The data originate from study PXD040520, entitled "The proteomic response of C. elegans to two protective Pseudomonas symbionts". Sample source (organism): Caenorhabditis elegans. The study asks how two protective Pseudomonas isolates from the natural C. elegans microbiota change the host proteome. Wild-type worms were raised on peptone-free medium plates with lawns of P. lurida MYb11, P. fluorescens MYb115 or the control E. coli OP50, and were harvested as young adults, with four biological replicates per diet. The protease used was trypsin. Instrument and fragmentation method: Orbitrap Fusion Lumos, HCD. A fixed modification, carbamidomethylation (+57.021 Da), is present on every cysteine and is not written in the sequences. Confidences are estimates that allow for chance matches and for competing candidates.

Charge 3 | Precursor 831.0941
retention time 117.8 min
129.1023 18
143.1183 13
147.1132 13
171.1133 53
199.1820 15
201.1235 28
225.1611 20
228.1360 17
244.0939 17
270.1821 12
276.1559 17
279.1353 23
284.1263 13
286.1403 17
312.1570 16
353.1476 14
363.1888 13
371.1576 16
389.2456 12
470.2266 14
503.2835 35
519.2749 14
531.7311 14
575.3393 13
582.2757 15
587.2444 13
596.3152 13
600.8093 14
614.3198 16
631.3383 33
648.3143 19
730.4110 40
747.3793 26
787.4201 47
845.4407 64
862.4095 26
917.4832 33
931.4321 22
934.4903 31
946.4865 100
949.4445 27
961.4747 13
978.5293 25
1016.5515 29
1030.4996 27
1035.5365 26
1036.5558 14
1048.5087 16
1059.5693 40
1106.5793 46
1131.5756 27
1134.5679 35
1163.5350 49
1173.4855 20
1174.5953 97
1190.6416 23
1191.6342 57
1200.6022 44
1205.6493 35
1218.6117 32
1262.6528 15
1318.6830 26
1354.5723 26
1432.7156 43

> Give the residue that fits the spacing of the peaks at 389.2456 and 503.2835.
Gap: 114.0379 | Match: asparagine (N) | Residue mass: 114.0429

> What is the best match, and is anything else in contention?
VAVPNHGLEVDSVDLTDVQNLEK [99%]

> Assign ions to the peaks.
m/z 129.1023: y1-H2O
m/z 143.1183: a2
m/z 147.1132: y1
m/z 171.1133: b2
m/z 228.1360: int(VQ)
m/z 270.1821: b3
m/z 276.1559: y2
m/z 389.2456: y3
m/z 503.2835: y4
m/z 600.8093: b12-H2O 2+
m/z 614.3198: y5-NH3
m/z 631.3383: y5
m/z 648.3143: int(PNHGLE)
m/z 730.4110: y6
m/z 845.4407: y7
m/z 917.4832: b9
m/z 946.4865: y8
m/z 1016.5515: b10
m/z 1059.5693: y9
m/z 1131.5756: b11
m/z 1174.5953: y10
m/z 1200.6022: b12-H2O
m/z 1218.6117: b12
m/z 1432.7156: b14